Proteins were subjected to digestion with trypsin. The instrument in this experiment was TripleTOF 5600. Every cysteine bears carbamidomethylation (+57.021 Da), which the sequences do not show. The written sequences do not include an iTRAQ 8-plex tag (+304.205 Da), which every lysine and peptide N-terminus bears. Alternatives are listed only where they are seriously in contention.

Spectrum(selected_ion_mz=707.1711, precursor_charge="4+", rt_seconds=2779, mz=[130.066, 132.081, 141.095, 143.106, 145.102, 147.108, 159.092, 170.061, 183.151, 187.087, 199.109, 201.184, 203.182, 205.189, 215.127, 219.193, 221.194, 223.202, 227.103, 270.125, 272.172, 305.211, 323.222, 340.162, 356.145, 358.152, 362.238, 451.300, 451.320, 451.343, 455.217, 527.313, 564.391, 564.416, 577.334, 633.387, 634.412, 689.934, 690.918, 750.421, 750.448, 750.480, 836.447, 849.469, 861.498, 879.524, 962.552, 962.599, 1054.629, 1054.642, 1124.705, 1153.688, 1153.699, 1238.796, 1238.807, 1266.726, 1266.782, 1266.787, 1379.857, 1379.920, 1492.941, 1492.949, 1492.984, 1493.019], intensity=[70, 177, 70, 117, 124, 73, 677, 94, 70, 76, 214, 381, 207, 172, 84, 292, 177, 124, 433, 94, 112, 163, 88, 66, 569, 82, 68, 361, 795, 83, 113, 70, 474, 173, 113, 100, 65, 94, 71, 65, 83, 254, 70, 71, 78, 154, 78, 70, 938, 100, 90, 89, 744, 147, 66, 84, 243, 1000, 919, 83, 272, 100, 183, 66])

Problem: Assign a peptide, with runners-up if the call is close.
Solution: TKTDVLILPEEVEWIK
Assignment confidence: 99%
Next best: none

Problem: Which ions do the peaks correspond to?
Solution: 159.092 -> imm W, 199.109 -> int PE-CO, 227.103 -> int PE, 305.211 -> whole tag, 356.145 -> int PEE, 451.320 -> y_1, 564.391 -> y_2, 750.480 -> y_3, 861.498 -> y_4-H2O, 879.524 -> y_4, 1054.629 -> b_4, 1153.699 -> b_5, 1238.796 -> a_6, 1266.787 -> b_6, 1379.857 -> b_7, 1492.949 -> b_8

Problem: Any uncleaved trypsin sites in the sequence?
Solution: 1 left uncut: after K2.